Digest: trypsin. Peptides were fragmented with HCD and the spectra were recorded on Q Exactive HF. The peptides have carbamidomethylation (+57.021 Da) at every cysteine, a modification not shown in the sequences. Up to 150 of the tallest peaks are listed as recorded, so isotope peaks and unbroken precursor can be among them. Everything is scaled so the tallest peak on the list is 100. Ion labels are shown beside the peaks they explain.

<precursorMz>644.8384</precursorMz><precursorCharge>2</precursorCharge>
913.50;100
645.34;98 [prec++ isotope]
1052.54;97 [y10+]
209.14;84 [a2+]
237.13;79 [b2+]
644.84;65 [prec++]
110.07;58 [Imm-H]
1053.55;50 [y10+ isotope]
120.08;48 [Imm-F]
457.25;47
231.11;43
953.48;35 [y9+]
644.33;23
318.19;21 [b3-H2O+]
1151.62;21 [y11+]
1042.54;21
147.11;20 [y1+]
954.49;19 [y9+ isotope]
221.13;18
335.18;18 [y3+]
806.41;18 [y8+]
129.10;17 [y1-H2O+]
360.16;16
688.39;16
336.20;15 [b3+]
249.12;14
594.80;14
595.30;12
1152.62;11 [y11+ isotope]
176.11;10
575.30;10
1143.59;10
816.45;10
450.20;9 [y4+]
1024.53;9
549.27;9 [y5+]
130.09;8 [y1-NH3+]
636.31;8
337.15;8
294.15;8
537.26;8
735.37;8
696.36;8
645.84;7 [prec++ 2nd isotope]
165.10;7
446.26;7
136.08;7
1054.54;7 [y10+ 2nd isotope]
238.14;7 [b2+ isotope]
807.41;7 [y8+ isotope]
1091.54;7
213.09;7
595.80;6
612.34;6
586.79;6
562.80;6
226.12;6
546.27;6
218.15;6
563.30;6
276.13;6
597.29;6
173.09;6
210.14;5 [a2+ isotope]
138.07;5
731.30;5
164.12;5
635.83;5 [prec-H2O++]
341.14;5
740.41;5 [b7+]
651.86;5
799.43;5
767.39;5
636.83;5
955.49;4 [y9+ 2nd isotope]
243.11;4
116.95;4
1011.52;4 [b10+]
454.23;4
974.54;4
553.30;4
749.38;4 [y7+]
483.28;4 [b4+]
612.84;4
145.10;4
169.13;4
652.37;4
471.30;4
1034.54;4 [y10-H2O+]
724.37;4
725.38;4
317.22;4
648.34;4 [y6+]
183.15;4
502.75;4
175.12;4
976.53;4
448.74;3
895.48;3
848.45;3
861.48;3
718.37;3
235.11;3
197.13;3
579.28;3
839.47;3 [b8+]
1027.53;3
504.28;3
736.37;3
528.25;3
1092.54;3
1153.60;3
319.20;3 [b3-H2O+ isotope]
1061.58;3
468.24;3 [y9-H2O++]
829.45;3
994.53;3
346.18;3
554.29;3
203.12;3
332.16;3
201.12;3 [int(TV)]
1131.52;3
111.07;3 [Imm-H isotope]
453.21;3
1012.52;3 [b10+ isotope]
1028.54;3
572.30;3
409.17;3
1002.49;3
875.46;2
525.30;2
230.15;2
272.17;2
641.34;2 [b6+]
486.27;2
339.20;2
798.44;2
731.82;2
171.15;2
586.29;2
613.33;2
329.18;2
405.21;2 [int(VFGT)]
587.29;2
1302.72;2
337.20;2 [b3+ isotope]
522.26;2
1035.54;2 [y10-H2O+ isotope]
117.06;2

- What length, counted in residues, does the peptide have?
  Length: 12 residues.

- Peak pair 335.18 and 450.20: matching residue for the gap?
  The two peaks differ by 115.02; this matches aspartate (D), residue mass 115.03.

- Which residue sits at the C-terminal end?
  Lysine, K.

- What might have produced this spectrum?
  HVVFGTVVDGMK
Reliability: confident, 99%
Probably mixed in: VPDQLVNLDM[Oxidation]K/2 at m/z 644.34, with b2+ 197.13, y2+ 294.15, y3+ 409.17, y4+ 522.26, b5+ 553.30, b6+ 652.37, y6+ 735.37, y7+ 848.45, b9+ 994.53, y9+ 1091.54